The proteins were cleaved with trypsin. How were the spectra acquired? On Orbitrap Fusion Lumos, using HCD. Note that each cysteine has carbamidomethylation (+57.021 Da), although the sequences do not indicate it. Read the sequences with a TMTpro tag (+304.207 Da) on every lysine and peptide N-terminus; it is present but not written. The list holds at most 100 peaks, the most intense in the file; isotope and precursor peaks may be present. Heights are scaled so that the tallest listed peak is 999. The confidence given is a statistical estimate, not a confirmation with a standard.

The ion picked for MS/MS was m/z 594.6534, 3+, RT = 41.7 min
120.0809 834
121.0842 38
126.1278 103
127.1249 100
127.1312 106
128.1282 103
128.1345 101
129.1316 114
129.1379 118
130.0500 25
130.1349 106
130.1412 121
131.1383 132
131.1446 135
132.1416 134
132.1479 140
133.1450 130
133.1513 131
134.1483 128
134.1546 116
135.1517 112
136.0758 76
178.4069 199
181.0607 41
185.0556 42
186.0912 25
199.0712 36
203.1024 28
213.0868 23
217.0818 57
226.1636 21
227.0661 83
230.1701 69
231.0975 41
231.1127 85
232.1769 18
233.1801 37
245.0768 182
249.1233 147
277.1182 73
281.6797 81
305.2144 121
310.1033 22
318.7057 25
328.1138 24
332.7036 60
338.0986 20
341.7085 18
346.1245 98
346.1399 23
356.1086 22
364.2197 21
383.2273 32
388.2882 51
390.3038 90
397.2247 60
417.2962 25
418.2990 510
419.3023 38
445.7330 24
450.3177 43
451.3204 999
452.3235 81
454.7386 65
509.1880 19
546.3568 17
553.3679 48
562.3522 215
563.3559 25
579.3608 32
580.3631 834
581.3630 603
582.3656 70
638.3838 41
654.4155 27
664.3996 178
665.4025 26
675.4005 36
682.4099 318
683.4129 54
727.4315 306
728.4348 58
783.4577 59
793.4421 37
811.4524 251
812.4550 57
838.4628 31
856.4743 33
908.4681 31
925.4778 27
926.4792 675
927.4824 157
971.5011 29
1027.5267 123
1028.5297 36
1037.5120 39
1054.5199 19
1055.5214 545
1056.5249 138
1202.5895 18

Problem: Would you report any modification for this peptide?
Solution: None.

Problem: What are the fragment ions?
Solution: [(451.3204, "y1"), (226.1636, "y1²⁺"), (580.3631, "y2"), (727.4315, "y3"), (364.2197, "y3²⁺"), (856.4743, "y4"), (971.5011, "y5"), (418.2990, "b1"), (682.4099, "b3"), (811.4524, "b4"), (926.4792, "b5"), (1055.5214, "b6"), (1202.5895, "b7"), (562.3522, "y2-H2O"), (281.6797, "y2-H2O²⁺"), (838.4628, "y4-H2O"), (664.3996, "b3-H2O"), (793.4421, "b4-H2O"), (908.4681, "b5-H2O"), (1037.5120, "b6-H2O"), (390.3038, "a1"), (553.3679, "a2"), (654.4155, "a3"), (783.4577, "a4"), (1027.5267, "a6"), (203.1024, "TE-CO internal"), (213.0868, "TE-H2O internal"), (217.0818, "ED-CO internal"), (227.0661, "ED-H2O internal"), (231.0975, "TE internal"), (245.0768, "ED internal"), (249.1233, "EF-CO internal"), (277.1182, "EF internal"), (328.1138, "TED-H2O internal"), (346.1245, "TED internal"), (509.1880, "YTED internal"), (120.0809, "imm. F"), (136.0758, "imm. Y"), (305.2144, "intact tag"), (126.1278, "tag reporter"), (127.1249, "tag reporter"), (127.1312, "tag reporter"), (128.1282, "tag reporter"), (128.1345, "tag reporter"), (129.1316, "tag reporter"), (129.1379, "tag reporter"), (130.1349, "tag reporter"), (130.1412, "tag reporter"), (131.1383, "tag reporter"), (131.1446, "tag reporter"), (132.1416, "tag reporter"), (132.1479, "tag reporter"), (133.1450, "tag reporter"), (133.1513, "tag reporter"), (134.1483, "tag reporter"), (134.1546, "tag reporter"), (135.1517, "tag reporter"), (121.0842, "imm. F+i"), (419.3023, "b1+i"), (452.3235, "y1+i"), (563.3559, "y2-H2O+i"), (581.3630, "y2+i"), (582.3656, "y2+2i"), (665.4025, "b3-H2O+i"), (683.4129, "b3+i"), (728.4348, "y3+i"), (812.4550, "b4+i"), (927.4824, "b5+i"), (1028.5297, "a6+i"), (1056.5249, "b6+i")]

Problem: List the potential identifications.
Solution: LYTEDEFEK - almost certain, 99%

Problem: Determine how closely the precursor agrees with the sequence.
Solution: Calculated m/z: 594.6533; error: +0.2 ppm.